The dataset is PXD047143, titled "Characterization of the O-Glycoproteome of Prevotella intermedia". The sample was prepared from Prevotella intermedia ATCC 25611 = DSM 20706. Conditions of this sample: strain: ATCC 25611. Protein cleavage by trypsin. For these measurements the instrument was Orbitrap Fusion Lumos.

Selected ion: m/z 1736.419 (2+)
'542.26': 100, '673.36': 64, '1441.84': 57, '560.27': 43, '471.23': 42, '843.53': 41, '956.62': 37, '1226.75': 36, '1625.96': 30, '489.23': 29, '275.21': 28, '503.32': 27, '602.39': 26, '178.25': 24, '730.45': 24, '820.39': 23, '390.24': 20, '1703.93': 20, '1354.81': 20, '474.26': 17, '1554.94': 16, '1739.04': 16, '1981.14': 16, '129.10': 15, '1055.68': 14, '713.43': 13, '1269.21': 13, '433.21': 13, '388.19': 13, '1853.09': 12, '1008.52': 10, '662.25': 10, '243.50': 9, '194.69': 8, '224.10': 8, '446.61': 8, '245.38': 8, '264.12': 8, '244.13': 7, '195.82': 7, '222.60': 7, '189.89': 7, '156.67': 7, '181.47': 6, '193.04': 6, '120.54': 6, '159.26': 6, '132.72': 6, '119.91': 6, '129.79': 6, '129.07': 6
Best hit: QYITAIMNGEVN(+0.98)GVQNLALSQGNVILQVLDKK
Chance of being right: 0.55
Competing matches: Q(+0.98)YITAIMNGEVNGVQNLALSQGNVILQVLDKK, 0.20; QYITAIMN(+0.98)GEVNGVQNLALSQGNVILQVLDKK, 0.10
Precursor neutral mass: 3470.823 Da
Fragment ions (first sequence): y(1)-H2O 129.10, internal DK 244.13, y(2) 275.21, b(3)-NH3 388.19, y(3) 390.24, b(4)-NH3 489.23, y(4) 503.32, b(5)-NH3 560.27, y(5) 602.39, b(6)-NH3 673.36, y(6)-NH3 713.43, y(6) 730.45, y(7) 843.53, y(8) 956.62, y(9) 1055.68, y(11) 1226.75, y(24)^2 1269.21, y(12) 1354.81, y(13) 1441.84, y(14) 1554.94, y(15) 1625.96, y(16) 1739.04, y(17) 1853.09, y(18) 1981.14